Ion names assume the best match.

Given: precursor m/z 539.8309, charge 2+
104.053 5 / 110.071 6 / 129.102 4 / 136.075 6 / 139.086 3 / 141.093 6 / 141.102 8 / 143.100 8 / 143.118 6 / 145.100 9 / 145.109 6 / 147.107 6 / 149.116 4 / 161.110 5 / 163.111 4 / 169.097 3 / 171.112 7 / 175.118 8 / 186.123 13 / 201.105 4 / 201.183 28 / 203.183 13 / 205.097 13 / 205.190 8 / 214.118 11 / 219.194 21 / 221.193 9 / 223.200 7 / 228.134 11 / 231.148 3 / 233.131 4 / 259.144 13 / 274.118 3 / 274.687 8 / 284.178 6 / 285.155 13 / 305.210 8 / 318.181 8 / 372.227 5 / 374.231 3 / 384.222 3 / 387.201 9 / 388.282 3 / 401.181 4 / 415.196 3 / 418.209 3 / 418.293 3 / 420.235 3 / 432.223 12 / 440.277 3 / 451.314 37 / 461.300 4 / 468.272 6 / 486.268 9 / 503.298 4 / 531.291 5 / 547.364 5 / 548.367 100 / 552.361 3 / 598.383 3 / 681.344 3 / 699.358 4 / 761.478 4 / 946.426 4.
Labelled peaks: y1 +K[iTRAQ8plex] = 451.314 | y2 +P = 548.367 | y4 +NV = 761.478 | b2 +FG = 205.097 | b3 +I = 318.181 | b4 +N = 432.223 | b5 +V = 531.291 | b4-NH3 = 415.196 | a5 = 503.298 | internal GIN = 285.155 | internal GINV = 384.222 | cleaved tag = 305.210
Suggested sequence: FGINVPK[iTRAQ8plex]
Confidence in the match: strong
Close rivals: n/a
PTMs: an iTRAQ 8-plex tag on K7; Chemical formula: C44[13C]7H83N12[15N]O12; Mass error: -1.6 ppm; Matched intensity: 38%; Cleavages seen: 5 of 6; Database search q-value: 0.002; Neutral mass: 1077.647 Da; Order taken from the database: F1-G2

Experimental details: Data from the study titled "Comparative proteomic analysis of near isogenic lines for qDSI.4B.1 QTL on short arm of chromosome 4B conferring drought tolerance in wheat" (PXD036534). The sample is from Triticum aestivum. Recorded for this sample: strain: near-isogenic line pair qDSI.4B.1-8; material: flag leaf; time: 7 days after anthesis; fraction: 8. The digesting enzyme was trypsin. The peptides were measured on Q Exactive HF.